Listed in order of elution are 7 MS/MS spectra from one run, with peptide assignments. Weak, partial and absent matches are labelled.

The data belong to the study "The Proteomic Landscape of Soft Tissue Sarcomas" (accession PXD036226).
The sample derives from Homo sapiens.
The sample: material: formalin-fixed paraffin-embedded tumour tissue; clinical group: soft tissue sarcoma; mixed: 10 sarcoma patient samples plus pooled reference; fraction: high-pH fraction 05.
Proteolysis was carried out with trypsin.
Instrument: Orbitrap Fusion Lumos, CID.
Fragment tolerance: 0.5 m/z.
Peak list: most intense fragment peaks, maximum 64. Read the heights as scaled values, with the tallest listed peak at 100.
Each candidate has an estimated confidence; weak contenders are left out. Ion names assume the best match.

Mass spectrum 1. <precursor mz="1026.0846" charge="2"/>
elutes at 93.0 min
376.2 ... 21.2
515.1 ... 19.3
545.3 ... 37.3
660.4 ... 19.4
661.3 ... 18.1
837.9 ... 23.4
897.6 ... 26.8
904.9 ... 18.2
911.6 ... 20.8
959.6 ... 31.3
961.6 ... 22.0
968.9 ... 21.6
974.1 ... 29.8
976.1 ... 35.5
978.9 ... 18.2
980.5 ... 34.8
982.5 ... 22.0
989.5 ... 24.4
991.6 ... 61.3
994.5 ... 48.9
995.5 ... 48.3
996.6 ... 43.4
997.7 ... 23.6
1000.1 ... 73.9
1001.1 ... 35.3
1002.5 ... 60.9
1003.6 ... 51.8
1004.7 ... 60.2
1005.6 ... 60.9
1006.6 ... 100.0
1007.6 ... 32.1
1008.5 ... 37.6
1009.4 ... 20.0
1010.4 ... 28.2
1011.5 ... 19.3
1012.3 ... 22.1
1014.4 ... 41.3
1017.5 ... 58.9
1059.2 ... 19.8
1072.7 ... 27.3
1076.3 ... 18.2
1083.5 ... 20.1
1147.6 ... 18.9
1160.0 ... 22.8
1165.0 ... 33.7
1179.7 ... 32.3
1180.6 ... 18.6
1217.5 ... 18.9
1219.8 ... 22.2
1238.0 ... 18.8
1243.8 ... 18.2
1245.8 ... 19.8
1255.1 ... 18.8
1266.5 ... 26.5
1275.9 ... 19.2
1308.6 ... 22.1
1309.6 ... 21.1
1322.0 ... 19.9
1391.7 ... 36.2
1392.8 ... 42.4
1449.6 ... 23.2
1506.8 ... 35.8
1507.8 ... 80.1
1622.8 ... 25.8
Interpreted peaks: none made
Best hit: no confident match

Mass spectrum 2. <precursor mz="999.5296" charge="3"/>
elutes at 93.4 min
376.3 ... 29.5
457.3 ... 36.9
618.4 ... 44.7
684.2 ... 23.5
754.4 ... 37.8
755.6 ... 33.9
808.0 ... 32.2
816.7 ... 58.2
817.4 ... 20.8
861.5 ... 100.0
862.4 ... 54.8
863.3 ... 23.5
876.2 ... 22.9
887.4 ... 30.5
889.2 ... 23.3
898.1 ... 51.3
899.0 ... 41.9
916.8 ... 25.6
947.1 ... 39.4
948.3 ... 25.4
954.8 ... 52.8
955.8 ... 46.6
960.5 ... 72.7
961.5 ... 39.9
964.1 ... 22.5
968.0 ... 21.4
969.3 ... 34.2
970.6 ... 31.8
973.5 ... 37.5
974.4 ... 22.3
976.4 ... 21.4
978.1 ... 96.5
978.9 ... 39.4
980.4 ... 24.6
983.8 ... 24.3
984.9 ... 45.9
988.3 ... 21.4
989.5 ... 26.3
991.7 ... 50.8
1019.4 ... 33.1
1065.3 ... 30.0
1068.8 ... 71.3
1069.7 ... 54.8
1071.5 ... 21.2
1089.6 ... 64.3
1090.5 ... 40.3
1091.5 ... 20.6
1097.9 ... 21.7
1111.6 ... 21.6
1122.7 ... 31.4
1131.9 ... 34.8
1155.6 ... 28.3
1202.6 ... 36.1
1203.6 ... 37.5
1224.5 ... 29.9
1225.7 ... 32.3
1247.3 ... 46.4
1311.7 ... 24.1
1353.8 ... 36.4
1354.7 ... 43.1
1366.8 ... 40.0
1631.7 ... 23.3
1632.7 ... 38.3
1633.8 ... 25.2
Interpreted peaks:
376.3	y1
618.4	y3
861.5	y5
960.5	y6
1089.6	y7
1202.6	y8
887.4	y12++
1065.3	y15++
457.3	b2
754.4	b5
1111.6	b8
1353.8	b10
1631.7	b12
816.7	b12++
898.1	b13++
954.8	b14++
1019.4	b15++
1068.8	b16++
1071.5	y7-H2O
980.4	b7-NH3
889.2	b13-H2O++
862.4	y5 isotope
961.5	y6 isotope
1090.5	y7 isotope
Best hit: (tmt)-NIPTVNENLEN(deam)YYLEVN(deam)QLEK(tmt)
Conf.: very low, 35%
Not ruled out: (tmt)-NIPTVNEN(deam)LENYYLEVN(deam)QLEK(tmt) [very low, 15%]; (tmt)-NIPTVNENLEN(deam)YYLEVNQ(deam)LEK(tmt) [very low, 15%]; (tmt)-NIPTVN(deam)ENLENYYLEVN(deam)QLEK(tmt) [very low, 10%]

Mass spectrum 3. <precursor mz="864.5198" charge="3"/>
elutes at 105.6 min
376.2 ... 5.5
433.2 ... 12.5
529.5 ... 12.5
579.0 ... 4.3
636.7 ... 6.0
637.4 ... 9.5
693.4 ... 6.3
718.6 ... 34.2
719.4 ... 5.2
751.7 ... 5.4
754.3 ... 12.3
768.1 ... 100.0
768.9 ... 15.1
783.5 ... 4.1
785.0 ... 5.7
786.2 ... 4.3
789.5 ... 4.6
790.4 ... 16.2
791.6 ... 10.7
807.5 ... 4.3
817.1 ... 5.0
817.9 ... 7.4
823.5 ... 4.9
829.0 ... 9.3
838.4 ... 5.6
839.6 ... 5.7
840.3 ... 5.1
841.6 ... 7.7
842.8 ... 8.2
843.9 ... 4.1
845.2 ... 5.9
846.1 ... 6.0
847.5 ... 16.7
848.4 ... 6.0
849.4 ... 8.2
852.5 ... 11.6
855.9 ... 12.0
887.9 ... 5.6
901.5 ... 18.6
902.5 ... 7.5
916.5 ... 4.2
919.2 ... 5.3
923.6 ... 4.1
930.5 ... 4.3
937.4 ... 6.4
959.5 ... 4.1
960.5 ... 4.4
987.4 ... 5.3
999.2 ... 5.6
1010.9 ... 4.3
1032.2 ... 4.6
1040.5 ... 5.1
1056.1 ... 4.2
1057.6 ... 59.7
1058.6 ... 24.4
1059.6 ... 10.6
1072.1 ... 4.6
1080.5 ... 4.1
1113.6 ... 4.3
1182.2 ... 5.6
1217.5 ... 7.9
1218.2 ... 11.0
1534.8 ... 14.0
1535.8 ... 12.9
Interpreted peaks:
376.2	y1
433.2	y2
693.4	y4
790.4	y5
847.5	y6
960.5	y7
1057.6	y8
529.5	y8++
579.0	y9++
817.9	y12++
718.6	b7++
1534.8	b8
768.1	b8++
901.5	b11++
807.5	b9-H2O++
791.6	y5 isotope
848.4	y6 isotope
1058.6	y8 isotope
1535.8	b8 isotope
Best hit: (tmt)-D(me)IQK(tmt)WEYVPLGPFLGK(tmt)
Conf.: low, 55%
Not ruled out: (tmt)-DIQK(tmt)WE(me)YVPLGPFLGK(tmt) [very low, 30%]
Source protein: Fumarylacetoacetase (FAH, P16930)
Residues: 238-253

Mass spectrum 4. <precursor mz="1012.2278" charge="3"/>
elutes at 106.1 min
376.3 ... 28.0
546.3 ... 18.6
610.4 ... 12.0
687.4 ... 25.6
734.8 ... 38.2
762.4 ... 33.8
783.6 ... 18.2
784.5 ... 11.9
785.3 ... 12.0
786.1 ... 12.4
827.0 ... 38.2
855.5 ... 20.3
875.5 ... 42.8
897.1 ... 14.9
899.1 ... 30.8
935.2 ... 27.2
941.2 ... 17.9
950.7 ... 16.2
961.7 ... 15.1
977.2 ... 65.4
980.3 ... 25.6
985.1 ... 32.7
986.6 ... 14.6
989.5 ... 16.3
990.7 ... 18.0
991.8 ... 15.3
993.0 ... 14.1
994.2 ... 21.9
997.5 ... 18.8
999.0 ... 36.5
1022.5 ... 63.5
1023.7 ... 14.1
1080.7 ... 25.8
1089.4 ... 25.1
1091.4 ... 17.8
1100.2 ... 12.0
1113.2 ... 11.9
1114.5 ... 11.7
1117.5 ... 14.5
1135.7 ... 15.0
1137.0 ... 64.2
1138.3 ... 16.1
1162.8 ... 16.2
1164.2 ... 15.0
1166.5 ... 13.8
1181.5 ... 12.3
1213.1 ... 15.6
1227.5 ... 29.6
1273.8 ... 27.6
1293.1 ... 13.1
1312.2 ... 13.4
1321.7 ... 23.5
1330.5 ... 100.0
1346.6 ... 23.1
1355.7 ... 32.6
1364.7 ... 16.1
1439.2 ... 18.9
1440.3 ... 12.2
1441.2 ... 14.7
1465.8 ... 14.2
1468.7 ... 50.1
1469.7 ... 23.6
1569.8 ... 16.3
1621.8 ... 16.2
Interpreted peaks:
376.3	y1
546.3	y3
762.4	y5
875.5	y6
1022.5	y7
1135.7	y8
1364.7	y11
1465.8	y12
687.4	b4
1114.5	b8
1227.5	b9
1355.7	b10
1468.7	b11
734.8	b11++
1569.8	b12
785.3	b12++
950.7	b16++
1080.7	b18++
1137.0	b19++
1273.8	b22++
1330.5	b23++
1346.6	y11-H2O
827.0	b13-H2O++
855.5	b14-H2O++
1023.7	y7 isotope
1469.7	b11 isotope
Best hit: (tmt)-TLN(deam)QPDSQLQLTTGN(deam)GLFLSEGLK(tmt)
Conf.: moderate, 65%
Not ruled out: (tmt)-TLNQ(deam)PDSQLQLTTGN(deam)GLFLSEGLK(tmt) [very low, 30%]
Source protein: Alpha-1-antitrypsin (SERPINA1, P01009)
Residues: 126-149

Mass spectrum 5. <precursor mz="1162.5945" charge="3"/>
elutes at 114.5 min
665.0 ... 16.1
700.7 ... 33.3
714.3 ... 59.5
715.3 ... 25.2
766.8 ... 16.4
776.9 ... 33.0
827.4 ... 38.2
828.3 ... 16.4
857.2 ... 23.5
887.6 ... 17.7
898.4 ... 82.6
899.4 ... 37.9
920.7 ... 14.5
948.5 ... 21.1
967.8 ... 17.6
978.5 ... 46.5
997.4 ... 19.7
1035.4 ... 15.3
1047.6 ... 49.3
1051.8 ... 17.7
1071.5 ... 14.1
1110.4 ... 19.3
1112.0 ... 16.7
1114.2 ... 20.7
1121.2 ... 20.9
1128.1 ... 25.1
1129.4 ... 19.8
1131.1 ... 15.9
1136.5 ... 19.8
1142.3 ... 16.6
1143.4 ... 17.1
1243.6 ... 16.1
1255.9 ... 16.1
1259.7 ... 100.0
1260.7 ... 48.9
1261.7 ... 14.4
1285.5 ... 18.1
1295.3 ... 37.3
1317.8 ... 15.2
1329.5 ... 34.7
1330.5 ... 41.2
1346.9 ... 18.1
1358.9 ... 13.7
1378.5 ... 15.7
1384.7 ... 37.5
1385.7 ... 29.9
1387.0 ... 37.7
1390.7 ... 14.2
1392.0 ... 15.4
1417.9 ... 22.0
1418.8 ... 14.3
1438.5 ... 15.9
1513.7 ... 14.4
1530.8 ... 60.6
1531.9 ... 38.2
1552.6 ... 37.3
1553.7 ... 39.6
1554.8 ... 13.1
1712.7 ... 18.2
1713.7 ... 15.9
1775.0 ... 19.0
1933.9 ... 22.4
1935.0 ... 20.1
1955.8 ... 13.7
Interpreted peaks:
714.3	y5
827.4	y6
898.4	y7
997.4	y8
1384.7	y12
1552.6	y14
776.9	y14++
1712.7	y15
857.2	y15++
1955.8	y18
978.5	y18++
1035.4	y19++
1114.2	y21++
948.5	b6
1047.6	b7
1259.7	b9
1346.9	b10
1530.8	b12
887.6	b15++
1933.9	b16
967.8	b16++
1051.8	b18++
1330.5	b24++
1387.0	b25++
1417.9	b11 or y27-H2O++
715.3	y5 isotope
828.3	y6 isotope
899.4	y7 isotope
1260.7	b9 isotope
1385.7	y12 isotope
1531.9	b12 isotope
1553.7	y14 isotope
1713.7	y15 isotope
1935.0	b16 isotope
Best hit: (tmt)-LYQSNLVLVSAIN(deam)GAC(cam)PAGGC(cam)LVALTC(cam)DYR
Conf.: high, 90%
Not ruled out: none
Backbone bonds with an ion: 13 of 29
Source protein: Enoyl-CoA delta isomerase 1, mitochondrial (ECI1, P42126)
Residues: 135-164

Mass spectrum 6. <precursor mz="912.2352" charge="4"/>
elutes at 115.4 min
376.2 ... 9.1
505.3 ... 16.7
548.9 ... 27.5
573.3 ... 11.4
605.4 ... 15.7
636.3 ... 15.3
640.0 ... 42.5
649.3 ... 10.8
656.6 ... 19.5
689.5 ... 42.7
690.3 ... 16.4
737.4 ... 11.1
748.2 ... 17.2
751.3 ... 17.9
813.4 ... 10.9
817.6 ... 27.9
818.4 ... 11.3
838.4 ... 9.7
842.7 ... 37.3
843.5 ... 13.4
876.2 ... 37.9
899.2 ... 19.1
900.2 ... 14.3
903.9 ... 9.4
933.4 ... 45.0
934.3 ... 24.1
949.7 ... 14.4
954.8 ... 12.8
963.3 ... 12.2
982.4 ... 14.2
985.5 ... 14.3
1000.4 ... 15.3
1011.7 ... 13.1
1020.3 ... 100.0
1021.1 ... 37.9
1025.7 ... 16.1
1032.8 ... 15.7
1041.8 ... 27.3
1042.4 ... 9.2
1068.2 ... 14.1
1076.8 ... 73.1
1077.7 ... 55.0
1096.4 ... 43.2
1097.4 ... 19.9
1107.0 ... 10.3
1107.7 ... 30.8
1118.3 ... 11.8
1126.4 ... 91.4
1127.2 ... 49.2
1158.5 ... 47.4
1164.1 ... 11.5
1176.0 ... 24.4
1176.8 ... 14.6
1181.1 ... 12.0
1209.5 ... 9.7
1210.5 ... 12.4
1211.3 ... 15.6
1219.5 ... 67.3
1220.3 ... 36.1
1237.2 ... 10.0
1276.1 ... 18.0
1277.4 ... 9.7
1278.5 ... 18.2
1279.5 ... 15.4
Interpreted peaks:
573.3	y5
842.7	y12++
899.2	y13++
963.3	y14++
1020.3	y15++
1076.8	y16++
1126.4	y17++
751.3	y17+++
1176.0	y18++
1219.5	y19++
813.4	y19+++
1276.1	y20++
689.5	b4
933.4	b6
1096.4	b7
1209.5	b8
1278.5	b9-H2O
690.3	b4 isotope
934.3	b6 isotope
1097.4	b7 isotope
1279.5	b9-H2O isotope
Best hit: (tmt)-MPC(cam)AEDYLSVVLNQLC(cam)VLHE(me)K(tmt)TPVSDR
Conf.: low, 60%
Not ruled out: (tmt)-MPC(cam)AEDYLSVVLNQLC(cam)VLHEK(tmt)TPVSD(me)R [very low, 20%]

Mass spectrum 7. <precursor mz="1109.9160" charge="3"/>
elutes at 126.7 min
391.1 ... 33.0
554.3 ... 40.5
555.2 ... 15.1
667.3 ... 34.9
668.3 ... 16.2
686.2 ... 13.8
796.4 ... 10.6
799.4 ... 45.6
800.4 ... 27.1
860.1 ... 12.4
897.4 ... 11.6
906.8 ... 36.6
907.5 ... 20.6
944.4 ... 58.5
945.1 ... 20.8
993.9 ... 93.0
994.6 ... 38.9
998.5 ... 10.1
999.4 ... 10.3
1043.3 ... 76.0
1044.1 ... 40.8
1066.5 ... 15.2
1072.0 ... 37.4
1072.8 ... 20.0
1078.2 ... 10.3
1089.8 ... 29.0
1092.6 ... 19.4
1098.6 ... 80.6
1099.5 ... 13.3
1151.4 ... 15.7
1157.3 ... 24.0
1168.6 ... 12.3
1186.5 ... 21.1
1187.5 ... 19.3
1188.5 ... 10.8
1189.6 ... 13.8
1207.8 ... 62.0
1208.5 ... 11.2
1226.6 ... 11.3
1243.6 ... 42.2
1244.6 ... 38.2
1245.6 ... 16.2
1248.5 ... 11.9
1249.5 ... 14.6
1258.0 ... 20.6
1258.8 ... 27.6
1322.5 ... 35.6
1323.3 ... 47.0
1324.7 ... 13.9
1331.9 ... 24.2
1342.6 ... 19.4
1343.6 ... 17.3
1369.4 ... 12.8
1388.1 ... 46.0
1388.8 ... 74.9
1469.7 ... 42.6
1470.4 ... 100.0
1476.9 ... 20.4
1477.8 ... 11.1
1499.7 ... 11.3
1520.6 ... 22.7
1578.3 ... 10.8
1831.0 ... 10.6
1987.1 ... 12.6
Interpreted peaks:
391.1	y3
554.3	y4
667.3	y5
796.4	y6
897.4	y7
998.5	y8
1186.5	y10
1243.6	y11
1342.6	y12
686.2	b5
799.4	b6
944.4	b16++
993.9	b17++
1043.3	b18++
1072.0	b19++
1388.1	b25++
1168.6	y10-H2O
1324.7	y12-H2O
1469.7	b26++ or b12-NH3
555.2	y4 isotope
800.4	b6 isotope
1187.5	y10 isotope
1244.6	y11 isotope
1343.6	y12 isotope
Best hit: (tmt)-GC(cam)PAALPLSNLYETLGVVGSTTTQ(deam)LYTDR
Conf.: high, 85%
Not ruled out: none
Backbone bonds with an ion: 12 of 28
Source protein: Transforming growth factor-beta-induced protein ig-h3 (TGFBI, Q15582)
Residues: 96-124